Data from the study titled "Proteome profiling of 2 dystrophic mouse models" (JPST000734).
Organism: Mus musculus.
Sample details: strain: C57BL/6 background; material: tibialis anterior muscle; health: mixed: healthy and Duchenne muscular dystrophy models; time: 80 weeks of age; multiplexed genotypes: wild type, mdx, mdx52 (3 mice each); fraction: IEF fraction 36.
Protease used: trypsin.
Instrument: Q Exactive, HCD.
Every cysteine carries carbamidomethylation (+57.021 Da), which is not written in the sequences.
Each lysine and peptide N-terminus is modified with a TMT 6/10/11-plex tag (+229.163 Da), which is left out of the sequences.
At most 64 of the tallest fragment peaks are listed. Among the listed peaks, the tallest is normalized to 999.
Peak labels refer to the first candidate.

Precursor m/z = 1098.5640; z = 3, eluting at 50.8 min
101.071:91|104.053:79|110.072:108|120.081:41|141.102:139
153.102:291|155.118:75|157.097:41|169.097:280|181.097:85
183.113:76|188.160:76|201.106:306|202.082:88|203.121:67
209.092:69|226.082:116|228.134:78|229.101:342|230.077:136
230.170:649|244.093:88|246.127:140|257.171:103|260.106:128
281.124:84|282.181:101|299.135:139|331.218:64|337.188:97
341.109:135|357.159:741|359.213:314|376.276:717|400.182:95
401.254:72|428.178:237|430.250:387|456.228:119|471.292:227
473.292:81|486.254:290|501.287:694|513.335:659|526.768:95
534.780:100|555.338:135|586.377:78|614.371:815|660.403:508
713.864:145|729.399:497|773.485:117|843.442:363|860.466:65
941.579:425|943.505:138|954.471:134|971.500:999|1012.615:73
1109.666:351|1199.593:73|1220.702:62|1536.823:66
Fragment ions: 376.276: y1 +K, 513.335: y2 +H, 257.171: y2²⁺, 660.403: y3 +F, 773.485: y4 +L, 941.579: y6 +PA, 471.292: y6²⁺, 1012.615: y7 +A, 1109.666: y8 +P, 555.338: y8²⁺, 359.213: b1 +E, 430.250: b2 +A, 501.287: b3 +A, 614.371: b4 +L, 729.399: b5 +N[Deamidated], 843.442: b6 +N, 971.500: b7 +Q, 1199.593: b9 +PM, 1220.702: y9-H2O, 954.471: b7-NH3, 331.218: a1, 473.292: a3, 586.377: a4, 943.505: a7, 141.102: PA-CO internal, 169.097: PA internal, 201.106: PM-CO internal, 202.082: SN internal, 226.082: NE-H2O internal, 228.134: QV internal, 229.101: PM internal, 230.077: N[Deamidated]N internal, 244.093: NE internal, 260.106: MQ internal, 281.124: PSN-H2O internal, 282.181: PAL internal, 299.135: PSN internal, 337.188: PAPA internal, 357.159: QPM internal, 428.178: EPSN internal, 456.228: PMQV internal, 101.071: Q immonium, 104.053: M immonium, 110.072: H immonium, 120.081: F immonium, 230.170: cleaved tag
Hits:
1) EAALN[Deamidated]NQPMQVMAEPSNEPAPALFHK (98%)
Mods: deamidation on N5; Elemental formula: C139[13C]8H231N35[15N]2O44S2; Error: +2.3 ppm; Cleavages seen: 15 of 25; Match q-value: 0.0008; Protein's organism: Mus musculus